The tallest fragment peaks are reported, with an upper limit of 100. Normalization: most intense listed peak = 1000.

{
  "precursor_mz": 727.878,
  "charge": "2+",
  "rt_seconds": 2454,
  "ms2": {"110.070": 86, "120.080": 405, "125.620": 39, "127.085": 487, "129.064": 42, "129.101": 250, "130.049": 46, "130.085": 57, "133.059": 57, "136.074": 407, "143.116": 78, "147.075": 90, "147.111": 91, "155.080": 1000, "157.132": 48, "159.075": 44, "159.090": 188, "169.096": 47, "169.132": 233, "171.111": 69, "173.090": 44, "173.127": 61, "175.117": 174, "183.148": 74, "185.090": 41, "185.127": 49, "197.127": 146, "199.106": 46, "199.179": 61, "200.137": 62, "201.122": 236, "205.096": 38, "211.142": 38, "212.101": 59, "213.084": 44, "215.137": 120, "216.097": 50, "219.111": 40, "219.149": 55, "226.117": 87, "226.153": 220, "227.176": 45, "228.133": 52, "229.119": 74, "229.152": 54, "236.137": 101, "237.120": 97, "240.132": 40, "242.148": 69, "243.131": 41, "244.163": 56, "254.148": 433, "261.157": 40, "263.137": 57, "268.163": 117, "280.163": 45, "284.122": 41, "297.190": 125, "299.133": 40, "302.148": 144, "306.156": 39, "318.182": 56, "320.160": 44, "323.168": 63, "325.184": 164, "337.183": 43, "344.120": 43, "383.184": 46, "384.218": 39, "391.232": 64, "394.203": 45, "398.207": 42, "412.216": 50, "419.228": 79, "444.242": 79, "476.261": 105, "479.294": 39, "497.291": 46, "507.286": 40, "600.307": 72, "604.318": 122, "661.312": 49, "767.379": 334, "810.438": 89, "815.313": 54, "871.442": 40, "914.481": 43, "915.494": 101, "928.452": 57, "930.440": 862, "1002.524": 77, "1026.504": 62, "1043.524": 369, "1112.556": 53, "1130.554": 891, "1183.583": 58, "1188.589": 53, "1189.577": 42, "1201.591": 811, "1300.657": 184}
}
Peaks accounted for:
  175.117 y1+ +R
  306.156 y2+ +M
  476.261 y4+ +GL
  604.318 y5+ +Q
  767.379 y6+ +Y
  930.440 y7+ +Y
  1043.524 y8+ +I
  1130.554 y9+ +S
  1201.591 y10+ +A
  1300.657 y11+ +V
  155.080 b2+ +GP
  254.148 b3+ +V
  325.184 b4+ +A
  412.216 b5+ +S
  1026.504 y8-NH3+
  1183.583 y10-H2O+
  236.137 b3-H2O+
  394.203 b5-H2O+
  507.286 b6-H2O+
  127.085 a2+
  226.153 a3+
  297.190 a4+
  384.218 a5+
  143.116 VA-CO internal
  159.075 AS internal
  169.132 PV-CO internal
  171.111 VA internal
  173.127 SI-CO internal
  197.127 PV internal
  201.122 SI internal
  268.163 PVA internal
  302.148 GLM internal
  136.074 imm. Y
Leading candidate: GPVASIYYQGLMR
ID confidence: 99%
Mods: none; Elemental formula: C66H103N17O18S; Intensity explained: 65%; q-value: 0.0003

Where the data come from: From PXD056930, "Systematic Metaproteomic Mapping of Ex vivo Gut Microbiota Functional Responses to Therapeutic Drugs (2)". Recorded for this sample: organism: human gut metagenome; material: feces (ex vivo cultured gut microbiota). Proteolysis: trypsin. The fragmentation method was HCD, and the measurements were made on Orbitrap Exploris 480.